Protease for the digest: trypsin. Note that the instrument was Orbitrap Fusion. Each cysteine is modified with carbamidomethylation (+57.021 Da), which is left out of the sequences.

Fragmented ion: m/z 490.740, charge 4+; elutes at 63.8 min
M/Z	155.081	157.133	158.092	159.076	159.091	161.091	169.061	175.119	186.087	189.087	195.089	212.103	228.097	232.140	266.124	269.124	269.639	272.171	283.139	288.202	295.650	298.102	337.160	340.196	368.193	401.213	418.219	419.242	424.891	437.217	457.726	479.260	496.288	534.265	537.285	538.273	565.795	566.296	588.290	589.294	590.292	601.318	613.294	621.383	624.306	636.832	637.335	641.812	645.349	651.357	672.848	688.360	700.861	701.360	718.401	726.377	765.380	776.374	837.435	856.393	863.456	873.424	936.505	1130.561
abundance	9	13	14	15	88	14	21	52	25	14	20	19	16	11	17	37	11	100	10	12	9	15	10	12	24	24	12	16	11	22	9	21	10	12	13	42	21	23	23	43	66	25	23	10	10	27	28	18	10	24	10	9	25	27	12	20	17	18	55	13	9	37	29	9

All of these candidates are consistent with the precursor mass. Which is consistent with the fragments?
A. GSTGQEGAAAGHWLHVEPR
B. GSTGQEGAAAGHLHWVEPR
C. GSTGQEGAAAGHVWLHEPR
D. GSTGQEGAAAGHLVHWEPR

C. The matched b and y ions number 12 for A, 11 for B, 15 for C and 11 for D.

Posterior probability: 99%
Fragment assignments:
175.12,y1 +R
272.17,y2 +P
401.21,y3 +E
538.27,y4 +H
269.64,y4^2
651.36,y5 +L
837.44,y6 +W
936.51,y7 +V
537.29,y8^2 +H
565.80,y9^2 +G
601.32,y10^2 +A
636.83,y11^2 +A
424.89,y11^3
700.86,y13^2 +GA
765.38,y14^2 +E
158.09,y1-NH3
228.10,b3-H2O
159.08,int(TG)
161.09,int(ST-CO)
186.09,int(GQ)
189.09,int(ST)
195.09,int(GH)
266.12,int(AGH)
337.16,int(AAGH)
159.09,imm W
566.30,y9^2 13C
637.34,y11^2 13C
701.36,y13^2 13C